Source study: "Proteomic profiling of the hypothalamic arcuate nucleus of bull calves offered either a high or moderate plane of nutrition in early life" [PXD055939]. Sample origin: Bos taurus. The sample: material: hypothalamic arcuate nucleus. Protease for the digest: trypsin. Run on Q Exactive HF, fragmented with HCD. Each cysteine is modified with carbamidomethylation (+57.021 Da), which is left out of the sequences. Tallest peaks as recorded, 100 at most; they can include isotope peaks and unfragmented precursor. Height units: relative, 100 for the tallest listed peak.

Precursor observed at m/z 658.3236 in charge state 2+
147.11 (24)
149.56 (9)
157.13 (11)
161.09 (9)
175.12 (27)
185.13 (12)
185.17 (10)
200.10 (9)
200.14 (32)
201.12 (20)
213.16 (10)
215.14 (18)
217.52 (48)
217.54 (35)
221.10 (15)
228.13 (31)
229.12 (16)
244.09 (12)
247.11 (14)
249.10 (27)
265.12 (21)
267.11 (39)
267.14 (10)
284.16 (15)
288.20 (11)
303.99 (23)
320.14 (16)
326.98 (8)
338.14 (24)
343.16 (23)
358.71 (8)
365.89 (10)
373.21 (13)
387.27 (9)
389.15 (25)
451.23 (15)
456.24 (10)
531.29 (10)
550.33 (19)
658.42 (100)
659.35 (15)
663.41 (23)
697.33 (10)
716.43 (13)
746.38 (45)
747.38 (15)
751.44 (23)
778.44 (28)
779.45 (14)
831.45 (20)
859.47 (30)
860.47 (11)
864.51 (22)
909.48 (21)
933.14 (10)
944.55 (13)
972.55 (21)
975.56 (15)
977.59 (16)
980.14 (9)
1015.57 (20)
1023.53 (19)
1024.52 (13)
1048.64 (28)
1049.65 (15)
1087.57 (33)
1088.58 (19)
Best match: EYNMDLYVLR
Confidence: 99%
Other candidates: none found
Formula: C59H90N14O18S
Calculated mass: 1314.6278 Da
Error: +3.7 ppm
Intensity explained: 16%
Cleavages seen: 8 of 9
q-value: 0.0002
Protein match: Membrane-associated guanylate kinase, WW and PDZ domain-containing protein 1 (MAGI1, A0A3Q1LY14)
Position in protein: 1162-1171
Order taken from the database: E1-Y2
Interpreted peaks: 175.12 y1; 265.12 a2; 288.20 y2; 387.27 y3; 389.15 b3-H2O; 550.33 y4; 663.41 y5; 778.44 y6; 779.45 y6+i; 909.48 y7; 1023.53 y8